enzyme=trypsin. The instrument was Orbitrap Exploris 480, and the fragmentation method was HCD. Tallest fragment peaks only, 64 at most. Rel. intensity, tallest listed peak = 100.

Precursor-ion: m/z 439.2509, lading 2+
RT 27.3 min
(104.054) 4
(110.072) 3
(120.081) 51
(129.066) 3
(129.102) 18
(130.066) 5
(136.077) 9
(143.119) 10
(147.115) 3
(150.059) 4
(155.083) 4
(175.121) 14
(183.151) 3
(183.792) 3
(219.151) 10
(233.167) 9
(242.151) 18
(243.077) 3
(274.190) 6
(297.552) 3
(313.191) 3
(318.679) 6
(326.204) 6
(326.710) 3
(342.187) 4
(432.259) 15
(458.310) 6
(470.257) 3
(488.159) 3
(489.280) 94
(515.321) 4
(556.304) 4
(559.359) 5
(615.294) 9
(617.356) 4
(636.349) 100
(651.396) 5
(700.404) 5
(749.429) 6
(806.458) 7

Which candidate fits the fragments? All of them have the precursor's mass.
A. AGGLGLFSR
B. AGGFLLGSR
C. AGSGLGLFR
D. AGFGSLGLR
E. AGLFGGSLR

AGLFGGSLR (E). Matched b and y ions by option: 4 for A, 5 for B, 5 for C, 5 for D and 9 for E.

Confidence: confident, 99%
Identified fragments: y(1) (175.12), y(4) (432.26), y(5) (489.28), y(6) (636.35), y(6)^2+ (318.68), y(7) (749.43), y(8) (806.46), b(2) (129.07), b(3) (242.15), immonium F (120.08)